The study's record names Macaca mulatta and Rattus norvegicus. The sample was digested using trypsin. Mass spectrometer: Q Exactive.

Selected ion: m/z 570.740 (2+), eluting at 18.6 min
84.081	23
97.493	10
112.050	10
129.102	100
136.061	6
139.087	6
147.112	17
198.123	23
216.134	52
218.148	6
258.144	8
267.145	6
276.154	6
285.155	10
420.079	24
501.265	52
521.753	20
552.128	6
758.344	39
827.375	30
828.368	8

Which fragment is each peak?
y1 at 147.112; y2 at 276.154; y4 at 501.265; y6 at 758.344; b2 at 216.134; y1-H2O at 129.102; y2-H2O at 258.144; y7-H3PO4 at 827.375; b2-H2O at 198.123; b3-H3PO4 at 285.155; precursor-H3PO4(2+) at 521.753; immonium K-NH3 at 84.081

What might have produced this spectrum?
SKS[Phospho]PC[Carbamidomethyl]PQEK - firm

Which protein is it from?
Spt5 C-terminal domain-containing protein (EGK_12403, G7NP51, Macaca mulatta), residues 1012 to 1020 (not unique: other genes encoding it, 1).

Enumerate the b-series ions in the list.
b2.

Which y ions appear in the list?
y1, y2, y4 and y6.

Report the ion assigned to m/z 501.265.
mz=501.265; ion=y4; description=the last 4 residues (PQEK), charge 1+